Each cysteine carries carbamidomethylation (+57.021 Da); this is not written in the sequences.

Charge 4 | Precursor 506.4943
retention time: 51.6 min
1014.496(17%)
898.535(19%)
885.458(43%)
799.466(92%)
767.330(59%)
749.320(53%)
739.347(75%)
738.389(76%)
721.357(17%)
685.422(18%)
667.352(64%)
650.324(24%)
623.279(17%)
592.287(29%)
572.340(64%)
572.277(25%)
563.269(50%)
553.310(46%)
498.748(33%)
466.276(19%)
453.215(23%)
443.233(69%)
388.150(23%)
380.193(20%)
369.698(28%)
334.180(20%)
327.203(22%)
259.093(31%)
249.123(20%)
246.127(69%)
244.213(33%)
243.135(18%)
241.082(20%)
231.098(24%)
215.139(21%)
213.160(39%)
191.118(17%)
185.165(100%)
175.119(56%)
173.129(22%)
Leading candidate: IEHNEGSLEEFANSYKR
Match confidence: almost certain
Theoretical neutral mass: 2021.9443 Da | Explained intensity: 56% | Bond coverage: 12 of 16 | Residues the ladder does not order: I1-E2, N4-E5, G6-S7, Y15-K16
Annotation:
ion	m/z
y1	175.119
a2	215.139
int. EE-28	231.098
int. EE-18	241.082
b2	243.135
int. EE	259.093
y5^2	334.180
y6^2	369.698
b3	380.193
y7^2	443.233
y3	466.276
y8-18^2	498.748
y4	553.310
y9-18^2	563.269
y9^2	572.277
b5	623.279
y5-17	650.324
y5	667.352
y6-17	721.357
y6	738.389
b7-18	749.320
b7	767.330
y7	885.458
y8	1014.496

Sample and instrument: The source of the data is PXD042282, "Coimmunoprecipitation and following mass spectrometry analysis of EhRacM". Sample species: Entamoeba histolytica HM-1:IMSS. Recorded for this sample: strain: HM-1:IMSS; material: trophozoites; genotype: empty vector (pEhEx-HA mock); treatment: DSP crosslinking; medium: BIS medium; extract: anti-HA co-immunoprecipitation eluate. The protease used was trypsin. Note that the instrument was Orbitrap Fusion Lumos.